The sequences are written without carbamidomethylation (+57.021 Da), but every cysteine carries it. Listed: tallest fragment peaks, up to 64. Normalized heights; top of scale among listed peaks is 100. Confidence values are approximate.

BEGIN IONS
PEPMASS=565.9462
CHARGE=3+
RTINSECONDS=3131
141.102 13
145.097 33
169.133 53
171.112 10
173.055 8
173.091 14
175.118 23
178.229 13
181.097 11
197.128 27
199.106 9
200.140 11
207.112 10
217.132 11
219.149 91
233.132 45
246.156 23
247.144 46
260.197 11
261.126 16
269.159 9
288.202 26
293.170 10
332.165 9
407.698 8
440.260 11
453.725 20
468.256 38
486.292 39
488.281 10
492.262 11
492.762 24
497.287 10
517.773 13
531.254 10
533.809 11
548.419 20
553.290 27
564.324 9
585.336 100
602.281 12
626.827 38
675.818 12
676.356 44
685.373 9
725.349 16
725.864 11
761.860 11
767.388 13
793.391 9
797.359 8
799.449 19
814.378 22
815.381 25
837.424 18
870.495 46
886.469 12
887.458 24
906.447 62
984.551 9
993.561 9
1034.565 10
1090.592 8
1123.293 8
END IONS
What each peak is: 175.118 is y1 +R, 246.156 is y2 +A, 488.281 is y4 +IE, 585.336 is y5 +P, 293.170 is y5^2, 837.424 is y7 +HD, 602.281 is y10^2 +AKS[Phospho], 675.818 is y11^2 +F, 725.349 is y12^2 +V, 247.144 is b2 +FV, 564.324 is b5 +VFA, 906.447 is y8-H3PO4, 453.725 is y8-H3PO4^2, 517.773 is y9-H3PO4^2, 553.290 is y10-H3PO4^2, 626.827 is y11-H3PO4^2, 676.356 is y12-H3PO4^2, 219.149 is a2, 200.140 is int(AK)
Plausible peptides:
1. FVVFAKS[Phospho]HDPIEAR	99%
Modifications: phosphorylation on S7
Mass error: -0.8 ppm
Share of listed intensity explained: 44%
Bond coverage: 9 of 13
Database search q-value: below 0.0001
Taxon: Mus musculus
Observed mass: 1694.817 Da
Order not shown by the fragments: F1-V2, K6-S7, H8-D9, I11-E12

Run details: Species: Mus musculus. Experimental condition: strain: C57; material: sensorimotor cortex homogenate; treatment: alpha-synuclein preformed fibrils; time: 3 months post-injection; extract: phosphopeptide enrichment (PolyMAC). Enzyme used for proteolysis: trypsin. The peptide ions were fragmented by HCD; the mass spectrometer was Orbitrap Fusion Lumos.